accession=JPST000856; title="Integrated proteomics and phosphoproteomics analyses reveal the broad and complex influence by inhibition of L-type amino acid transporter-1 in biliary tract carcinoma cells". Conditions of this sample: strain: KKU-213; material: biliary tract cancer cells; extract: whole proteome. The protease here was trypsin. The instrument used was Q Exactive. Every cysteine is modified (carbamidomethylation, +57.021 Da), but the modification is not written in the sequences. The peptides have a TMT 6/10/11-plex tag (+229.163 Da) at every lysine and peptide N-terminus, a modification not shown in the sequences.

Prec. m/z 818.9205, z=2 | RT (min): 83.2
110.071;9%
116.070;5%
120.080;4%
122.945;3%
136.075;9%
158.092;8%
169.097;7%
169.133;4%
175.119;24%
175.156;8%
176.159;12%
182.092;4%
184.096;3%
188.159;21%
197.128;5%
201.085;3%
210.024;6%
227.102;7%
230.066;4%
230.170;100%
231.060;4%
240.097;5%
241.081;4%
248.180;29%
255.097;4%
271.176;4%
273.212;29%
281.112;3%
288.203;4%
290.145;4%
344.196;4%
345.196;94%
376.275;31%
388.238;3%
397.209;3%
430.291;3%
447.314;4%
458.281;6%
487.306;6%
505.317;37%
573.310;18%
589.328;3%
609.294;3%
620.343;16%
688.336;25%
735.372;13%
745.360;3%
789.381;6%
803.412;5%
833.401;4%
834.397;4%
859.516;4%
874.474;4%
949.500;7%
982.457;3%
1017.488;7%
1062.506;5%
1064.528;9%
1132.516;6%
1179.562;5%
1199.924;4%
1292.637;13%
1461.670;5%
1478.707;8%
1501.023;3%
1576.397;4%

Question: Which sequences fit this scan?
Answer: N[Deamidated]LDDTIDDEK 0.99

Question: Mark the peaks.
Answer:
m/z 376.275: y1 +K
m/z 505.317: y2 +E
m/z 620.343: y3 +D
m/z 735.372: y4 +D
m/z 949.500: y6 +TI
m/z 1064.528: y7 +D
m/z 1179.562: y8 +D
m/z 1292.637: y9 +L
m/z 345.196: b1 +N[Deamidated]
m/z 458.281: b2 +L
m/z 573.310: b3 +D
m/z 688.336: b4 +D
m/z 789.381: b5 +T
m/z 1017.488: b7 +ID
m/z 1132.516: b8 +D
m/z 487.306: y2-H2O
m/z 231.060: int(DD)
m/z 230.170: intact tag

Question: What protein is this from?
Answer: Polyadenylate-binding protein 4-like (PABPC4L, P0CB38), residues 299 to 308 (other genes whose proteins hold it: 1).

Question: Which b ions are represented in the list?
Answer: b1, b2, b3, b4, b5, b7 and b8.